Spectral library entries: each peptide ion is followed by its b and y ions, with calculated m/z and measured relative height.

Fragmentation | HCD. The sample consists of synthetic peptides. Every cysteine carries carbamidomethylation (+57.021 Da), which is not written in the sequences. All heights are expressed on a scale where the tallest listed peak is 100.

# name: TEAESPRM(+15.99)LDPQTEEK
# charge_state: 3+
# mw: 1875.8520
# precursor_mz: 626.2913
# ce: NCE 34
[147.113, 14.0] = y1
[203.103, 100.0] = y3(2+)
[231.098, 66.0] = b2
[276.155, 13.0] = y2
[302.135, 9.0] = b3
[366.182, 4.0] = y6(2+)
[405.198, 6.0] = y3
[431.177, 1.0] = b4
[506.246, 18.0] = y4
[634.304, 3.0] = y5
[680.332, 8.0] = y11(2+)
[686.314, 2.0] = b12(2+)
[723.848, 15.0] = y12(2+)
[731.357, 81.0] = y6
[771.363, 1.0] = b7
[788.370, 11.0] = y13(2+)
[823.888, 45.0] = y14(2+)
[846.384, 7.0] = y7
[888.409, 5.0] = y15(2+)
[959.468, 1.0] = y8
[1106.503, 2.0] = y9
[1146.510, 2.0] = b10
[1371.621, 2.0] = b12

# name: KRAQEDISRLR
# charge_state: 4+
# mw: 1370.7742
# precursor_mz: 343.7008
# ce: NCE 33
[175.119, 37.0] = y1
[178.624, 9.0] = b3(2+)
[222.656, 2.0] = y3(2+)
[266.172, 24.0] = y4(2+)
[285.203, 1.0] = b2
[288.203, 17.0] = y2
[322.714, 100.0] = y5(2+)
[356.240, 8.0] = b3
[364.688, 2.0] = b6(2+)
[380.227, 43.0] = y6(2+)
[415.234, 33.0] = y10(3+)
[444.749, 27.0] = y7(2+)
[484.299, 2.0] = b4
[508.778, 4.0] = y8(2+)
[531.336, 6.0] = y4
[544.296, 10.0] = y9(2+)
[728.369, 1.0] = b6

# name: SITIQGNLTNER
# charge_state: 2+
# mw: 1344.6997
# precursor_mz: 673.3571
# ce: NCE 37
[175.119, 37.0] = y1
[201.123, 54.0] = b2
[302.171, 39.0] = b3
[304.162, 8.0] = y2
[418.204, 8.0] = y3
[519.252, 27.0] = y4
[632.336, 13.0] = y5
[746.379, 17.0] = y6
[803.401, 98.0] = y7
[931.459, 100.0] = y8
[1044.543, 28.0] = y9
[1145.591, 41.0] = y10

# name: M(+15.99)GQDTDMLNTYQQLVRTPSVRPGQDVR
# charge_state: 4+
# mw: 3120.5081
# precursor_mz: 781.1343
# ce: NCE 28
[175.119, 6.0] = y1
[205.064, 11.0] = b2
[274.187, 100.0] = y2
[333.123, 18.0] = b3
[448.150, 10.0] = b4
[549.197, 3.0] = b5
[555.804, 2.0] = y10(2+)
[612.678, 1.0] = y16(3+)
[664.224, 2.0] = b6
[667.033, 4.0] = y17(3+)
[671.347, 2.0] = y6
[700.715, 8.0] = y18(3+)
[738.729, 31.0] = y19(3+)
[776.424, 27.0] = y20(3+)
[795.265, 2.0] = b7
[820.104, 18.0] = y21(3+)
[858.447, 26.0] = y22(3+)
[892.129, 27.0] = y23(3+)
[930.471, 39.0] = y24(3+)
[950.117, 2.0] = b25(3+)
[973.158, 8.0] = y25(3+)
[992.165, 10.0] = y26(3+)

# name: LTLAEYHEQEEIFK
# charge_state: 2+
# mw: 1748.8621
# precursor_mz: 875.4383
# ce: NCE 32
[147.113, 53.0] = y1
[215.139, 42.0] = b2
[294.181, 100.0] = y2
[328.223, 11.0] = b3
[399.260, 17.0] = b4
[407.265, 22.0] = y3
[528.303, 10.0] = b5
[530.259, 19.0] = y8(2+)
[536.308, 13.0] = y4
[607.788, 4.0] = b10(2+)
[611.791, 18.0] = y9(2+)
[665.350, 12.0] = y5
[672.309, 14.0] = b11(2+)
[676.312, 6.0] = y10(2+)
[691.366, 4.0] = b6
[711.830, 37.0] = y11(2+)
[768.372, 50.0] = y12(2+)
[793.409, 22.0] = y6
[818.896, 30.0] = y13(2+)
[828.425, 17.0] = b7
[922.452, 43.0] = y7
[957.468, 19.0] = b8
[1059.510, 65.0] = y8
[1085.526, 14.0] = b9
[1214.569, 24.0] = b10
[1222.574, 57.0] = y9
[1343.611, 58.0] = b11
[1351.616, 29.0] = y10
[1422.654, 24.0] = y11
[1456.695, 19.0] = b12
[1535.738, 11.0] = y12

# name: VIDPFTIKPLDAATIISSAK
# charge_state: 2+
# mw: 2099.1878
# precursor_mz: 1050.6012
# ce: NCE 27
[305.182, 3.4] = y3
[392.214, 10.3] = y4
[505.298, 6.9] = y5
[657.885, 3.4] = y13(2+)
[673.356, 10.3] = b6
[786.440, 13.8] = b7
[861.504, 6.9] = y9
[887.011, 100.0] = y17(2+)
[944.525, 13.8] = y18(2+)
[1186.668, 51.7] = y12
[1314.763, 17.2] = y13
[1427.847, 6.9] = y14

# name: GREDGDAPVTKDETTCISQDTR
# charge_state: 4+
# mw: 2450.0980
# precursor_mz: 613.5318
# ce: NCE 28
[175.119, 2.0] = y1
[276.167, 32.0] = y2
[303.646, 5.0] = y5(2+)
[351.146, 5.0] = b7(2+)
[360.188, 3.0] = y6(2+)
[391.194, 13.0] = y3
[399.672, 13.0] = b8(2+)
[440.203, 6.0] = y7(2+)
[449.207, 3.0] = b9(2+)
[458.199, 4.0] = b4
[490.727, 2.0] = y8(2+)
[499.731, 3.0] = b10(2+)
[518.907, 3.0] = y13(3+)
[519.252, 20.0] = y4
[584.281, 3.0] = y15(3+)
[606.284, 100.0] = y5
[621.291, 4.0] = b12(2+)
[630.248, 29.0] = b6
[644.958, 4.0] = b18(3+)
[685.813, 7.0] = b13(2+)
[701.285, 49.0] = b7
[719.368, 33.0] = y6
[727.333, 15.0] = y12(2+)
[736.337, 9.0] = b14(2+)
[777.857, 28.0] = y13(2+)
[786.860, 10.0] = b15(2+)
[798.338, 1.0] = b8
[827.391, 6.0] = y14(2+)
[866.876, 16.0] = b16(2+)
[875.917, 12.0] = y15(2+)
[879.399, 14.0] = y7
[897.406, 17.0] = b9
[923.418, 4.0] = b17(2+)
[980.447, 5.0] = y8
[998.454, 10.0] = b10
[1325.564, 1.0] = y11

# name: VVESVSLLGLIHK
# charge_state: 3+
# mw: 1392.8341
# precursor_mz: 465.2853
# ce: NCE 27
[147.113, 11.0] = y1
[199.144, 60.0] = b2
[284.172, 27.0] = y2
[328.187, 4.0] = b3
[340.726, 13.0] = y6(2+)
[397.256, 15.0] = y3
[415.219, 6.0] = b4
[440.784, 18.0] = y8(2+)
[490.319, 9.0] = y9(2+)
[510.340, 6.0] = y4
[514.287, 2.0] = b5
[533.835, 32.0] = y10(2+)
[567.361, 100.0] = y5
[598.356, 89.0] = y11(2+)
[601.319, 5.0] = b6
[647.890, 44.0] = y12(2+)
[680.445, 67.0] = y6
[714.403, 4.0] = b7
[793.529, 21.0] = y7
[880.561, 79.0] = y8
[884.509, 1.0] = b9
[979.630, 8.0] = y9
[1066.662, 11.0] = y10

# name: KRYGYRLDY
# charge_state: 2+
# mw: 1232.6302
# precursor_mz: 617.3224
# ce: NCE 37
[182.081, 17.0] = y1
[285.203, 15.0] = b2
[297.108, 10.0] = y2
[412.730, 40.0] = b6(2+)
[448.267, 8.0] = b3
[469.272, 9.0] = b7(2+)
[505.288, 4.0] = b4
[526.785, 100.0] = b8(2+)
[553.275, 10.0] = y8(2+)
[566.293, 5.0] = y4
[668.352, 12.0] = b5
[729.357, 4.0] = y5
[786.378, 49.0] = y6
[949.441, 64.0] = y7

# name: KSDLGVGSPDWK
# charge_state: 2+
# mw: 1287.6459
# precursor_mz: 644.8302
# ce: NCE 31
[147.113, 31.2] = y1
[331.161, 12.5] = b3
[333.192, 100.0] = y2
[444.245, 6.2] = b4
[545.272, 25.0] = y4
[600.335, 18.8] = b6
[689.325, 25.0] = y6
[744.389, 18.8] = b8
[788.394, 6.2] = y7
[845.415, 31.2] = y8
[956.468, 100.0] = b10
[958.499, 18.8] = y9
[1073.526, 12.5] = y10
[1142.548, 18.8] = b11
[1160.558, 25.0] = y11

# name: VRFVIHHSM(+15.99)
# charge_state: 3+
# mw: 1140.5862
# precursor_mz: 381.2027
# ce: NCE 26
[166.053, 20.0] = y1
[202.126, 2.0] = b3(2+)
[251.660, 2.0] = b4(2+)
[253.085, 15.0] = y2
[256.177, 9.0] = b2
[264.105, 11.0] = y4(2+)
[320.647, 7.0] = y5(2+)
[376.732, 4.0] = b6(2+)
[390.144, 19.0] = y3
[403.245, 32.0] = b3
[443.716, 2.0] = y7(2+)
[445.261, 35.0] = b7(2+)
[488.777, 39.0] = b8(2+)
[502.314, 100.0] = b4
[521.766, 3.0] = y8(2+)
[527.203, 52.0] = y4
[615.398, 22.0] = b5
[640.287, 17.0] = y5
[752.457, 68.0] = b6